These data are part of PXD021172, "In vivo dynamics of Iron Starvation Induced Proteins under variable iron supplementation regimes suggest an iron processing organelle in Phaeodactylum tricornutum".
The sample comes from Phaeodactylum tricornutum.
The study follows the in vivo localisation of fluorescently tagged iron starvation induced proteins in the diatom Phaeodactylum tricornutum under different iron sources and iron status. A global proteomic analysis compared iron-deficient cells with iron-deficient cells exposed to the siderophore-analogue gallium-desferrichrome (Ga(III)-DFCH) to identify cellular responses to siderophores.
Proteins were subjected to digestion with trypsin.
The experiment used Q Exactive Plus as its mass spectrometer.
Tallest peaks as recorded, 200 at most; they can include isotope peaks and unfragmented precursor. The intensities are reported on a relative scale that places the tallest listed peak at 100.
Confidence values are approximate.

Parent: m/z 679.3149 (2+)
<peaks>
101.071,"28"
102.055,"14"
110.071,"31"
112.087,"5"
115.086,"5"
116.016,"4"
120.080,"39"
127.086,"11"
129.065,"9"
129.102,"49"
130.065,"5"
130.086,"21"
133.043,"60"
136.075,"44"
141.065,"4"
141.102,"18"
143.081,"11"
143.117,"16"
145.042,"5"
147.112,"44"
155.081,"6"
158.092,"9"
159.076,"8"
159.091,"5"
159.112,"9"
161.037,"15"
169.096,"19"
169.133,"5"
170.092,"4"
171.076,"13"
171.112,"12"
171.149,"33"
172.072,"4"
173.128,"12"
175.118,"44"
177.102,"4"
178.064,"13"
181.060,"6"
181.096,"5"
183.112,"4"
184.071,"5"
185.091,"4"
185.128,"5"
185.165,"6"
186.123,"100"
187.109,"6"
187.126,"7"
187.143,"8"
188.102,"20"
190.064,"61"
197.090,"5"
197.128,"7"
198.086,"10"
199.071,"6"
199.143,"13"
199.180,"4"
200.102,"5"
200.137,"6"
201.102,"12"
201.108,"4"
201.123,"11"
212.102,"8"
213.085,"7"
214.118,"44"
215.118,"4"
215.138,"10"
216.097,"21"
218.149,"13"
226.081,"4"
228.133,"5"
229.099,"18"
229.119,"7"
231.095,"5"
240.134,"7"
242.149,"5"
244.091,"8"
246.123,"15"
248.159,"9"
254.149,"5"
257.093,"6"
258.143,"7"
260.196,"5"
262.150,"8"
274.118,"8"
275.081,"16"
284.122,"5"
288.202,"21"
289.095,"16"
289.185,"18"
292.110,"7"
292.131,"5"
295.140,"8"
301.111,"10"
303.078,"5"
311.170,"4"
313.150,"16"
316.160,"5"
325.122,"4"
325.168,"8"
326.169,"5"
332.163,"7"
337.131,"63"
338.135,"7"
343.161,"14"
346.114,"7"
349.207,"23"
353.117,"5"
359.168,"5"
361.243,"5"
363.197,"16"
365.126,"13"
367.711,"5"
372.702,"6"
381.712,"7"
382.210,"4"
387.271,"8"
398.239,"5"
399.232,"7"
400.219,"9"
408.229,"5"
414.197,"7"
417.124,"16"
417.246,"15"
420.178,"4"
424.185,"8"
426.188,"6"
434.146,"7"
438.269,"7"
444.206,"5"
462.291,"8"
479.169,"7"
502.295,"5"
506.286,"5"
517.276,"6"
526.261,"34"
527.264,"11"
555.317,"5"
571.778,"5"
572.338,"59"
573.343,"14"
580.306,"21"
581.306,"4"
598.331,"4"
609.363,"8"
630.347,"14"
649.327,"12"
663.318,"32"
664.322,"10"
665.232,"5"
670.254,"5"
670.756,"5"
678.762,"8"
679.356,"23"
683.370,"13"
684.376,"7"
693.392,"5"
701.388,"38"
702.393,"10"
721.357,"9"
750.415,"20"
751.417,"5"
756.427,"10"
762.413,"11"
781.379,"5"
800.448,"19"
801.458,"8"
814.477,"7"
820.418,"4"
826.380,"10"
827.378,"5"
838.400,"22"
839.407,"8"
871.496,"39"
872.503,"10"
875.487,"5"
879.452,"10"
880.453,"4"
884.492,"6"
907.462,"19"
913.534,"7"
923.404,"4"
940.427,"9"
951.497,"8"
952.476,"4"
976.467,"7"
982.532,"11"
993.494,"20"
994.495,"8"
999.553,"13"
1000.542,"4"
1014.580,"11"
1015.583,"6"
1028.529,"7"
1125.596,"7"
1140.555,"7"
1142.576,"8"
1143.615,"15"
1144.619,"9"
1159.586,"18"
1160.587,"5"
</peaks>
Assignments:
- 337.131: a(2)
- 190.064: a(1)
- 133.043: Imm-C(cam)
- 129.102: y(1)-H2O
- 136.075: Imm-Y
- 147.112: y(1)
- 120.080: Imm-F
- 101.071: Imm-Q
- 580.306: y(5)
- 130.086: y(1)-NH3
- 750.415: y(7)
- 993.494: y(9)
- 289.185: y(3)
- 417.246: y(4)
- 102.055: Imm-E
- 365.126: b(2)
- 218.149: y(2)
- 201.123: y(2)-NH3
- 879.452: y(8)
- 301.111: internal-NEG
- 400.219: y(4)-NH3
- 994.495: y(9)+i
- 338.135: a(2)+i
- 1140.555: y(10)
- 479.169: b(3)
- 414.197: internal-NEGL
- 976.467: y(9)-NH3
- 399.232: y(4)-H2O
- 200.137: y(2)-H2O
- 693.392: y(6)
- 751.417: y(7)+i
- 665.232: b(5)
- 880.453: y(8)+i
- 581.306: y(5)+i
Top hit: (cam)-C(cam)FNEGLYQAAK
Conf.: 70%
Alternative assignments: another sequence or form - 30%
Neutral mass: 1356.615 Da